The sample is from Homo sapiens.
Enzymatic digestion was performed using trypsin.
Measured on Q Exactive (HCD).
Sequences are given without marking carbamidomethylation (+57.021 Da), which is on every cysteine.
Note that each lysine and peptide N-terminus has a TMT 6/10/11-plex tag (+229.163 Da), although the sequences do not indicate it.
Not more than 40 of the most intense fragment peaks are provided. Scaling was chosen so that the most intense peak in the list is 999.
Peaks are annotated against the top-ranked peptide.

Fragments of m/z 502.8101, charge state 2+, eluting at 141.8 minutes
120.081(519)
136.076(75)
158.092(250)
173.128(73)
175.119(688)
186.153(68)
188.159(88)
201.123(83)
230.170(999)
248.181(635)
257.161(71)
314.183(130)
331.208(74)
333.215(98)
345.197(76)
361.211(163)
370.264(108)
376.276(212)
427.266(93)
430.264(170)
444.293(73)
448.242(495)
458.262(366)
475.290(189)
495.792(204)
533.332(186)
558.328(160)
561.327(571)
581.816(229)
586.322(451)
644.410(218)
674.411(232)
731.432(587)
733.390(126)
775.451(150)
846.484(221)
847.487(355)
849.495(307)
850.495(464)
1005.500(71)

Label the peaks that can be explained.
y1-NH3 at 158.092; y1 at 175.119; intact tag at 230.170; y2-NH3 at 257.161; y3-NH3 at 314.183; y3 at 331.208; a1 at 333.215; b1 at 361.211; y4-NH3 at 427.266; y4 at 444.293; b2 at 448.242; a3 at 533.332; b3 at 561.327; y6 at 644.410; b4 at 674.411; b5 at 731.432

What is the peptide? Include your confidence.
MSILGVR 0.99

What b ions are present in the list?
b1, b2, b3, b4 and b5.